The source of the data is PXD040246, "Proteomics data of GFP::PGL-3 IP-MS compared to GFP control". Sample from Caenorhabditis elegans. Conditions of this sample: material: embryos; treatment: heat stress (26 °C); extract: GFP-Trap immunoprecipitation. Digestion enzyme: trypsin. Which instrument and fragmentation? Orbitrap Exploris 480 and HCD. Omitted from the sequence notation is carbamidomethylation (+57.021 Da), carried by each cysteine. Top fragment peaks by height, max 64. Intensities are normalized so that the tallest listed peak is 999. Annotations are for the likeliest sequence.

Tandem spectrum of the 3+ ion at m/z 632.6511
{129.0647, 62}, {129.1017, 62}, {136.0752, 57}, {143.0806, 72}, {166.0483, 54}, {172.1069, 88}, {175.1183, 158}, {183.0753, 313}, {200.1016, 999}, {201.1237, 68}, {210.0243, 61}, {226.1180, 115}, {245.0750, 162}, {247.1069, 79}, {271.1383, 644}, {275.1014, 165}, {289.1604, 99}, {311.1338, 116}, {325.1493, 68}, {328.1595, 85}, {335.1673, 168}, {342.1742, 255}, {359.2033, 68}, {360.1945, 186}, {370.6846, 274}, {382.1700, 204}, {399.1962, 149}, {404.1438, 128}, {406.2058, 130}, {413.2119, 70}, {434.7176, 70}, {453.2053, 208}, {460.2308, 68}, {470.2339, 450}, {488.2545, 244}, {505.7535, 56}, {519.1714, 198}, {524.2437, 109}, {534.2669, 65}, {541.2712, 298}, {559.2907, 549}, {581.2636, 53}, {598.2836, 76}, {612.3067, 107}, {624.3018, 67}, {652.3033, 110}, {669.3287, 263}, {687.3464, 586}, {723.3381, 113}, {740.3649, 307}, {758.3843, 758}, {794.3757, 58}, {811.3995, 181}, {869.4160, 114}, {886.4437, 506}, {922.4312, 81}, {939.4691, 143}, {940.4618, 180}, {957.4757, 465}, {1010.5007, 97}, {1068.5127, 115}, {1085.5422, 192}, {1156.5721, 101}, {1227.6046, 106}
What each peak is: 175.1183 y1 | 289.1604 y2 | 360.1945 y3 | 488.2545 y4 | 559.2907 y5 | 687.3464 y6 | 758.3843 y7 | 886.4437 y8 | 957.4757 y9 | 1085.5422 y10 | 1156.5721 y11 | 1227.6046 y12 | 200.1016 b2 | 271.1383 b3 | 342.1742 b4 | 470.2339 b5 | 541.2712 b6 | 669.3287 b7 | 740.3649 b8 | 811.3995 b9 | 939.4691 b10 | 1010.5007 b11 | 869.4160 y8-NH3 | 940.4618 y9-NH3 | 1068.5127 y10-NH3 | 183.0753 b2-NH3 | 325.1493 b4-NH3 | 453.2053 b5-NH3 | 524.2437 b6-NH3 | 652.3033 b7-NH3 | 723.3381 b8-NH3 | 794.3757 b9-NH3 | 922.4312 b10-NH3 | 172.1069 a2 | 143.0806 internal AA | 328.1595 internal QAQ | 399.1962 internal QAAQ
Suggested sequence: AQAAQAQAAQAQAQAQANR
Est. probability: 99%
PTMs: none | Chemical formula: C75H126N30O28 | Theoretical neutral mass: 1894.9358 Da | Precursor mass error: -2.3 ppm | Neutral mass: 1894.931 Da | Order taken from the database: A1-Q2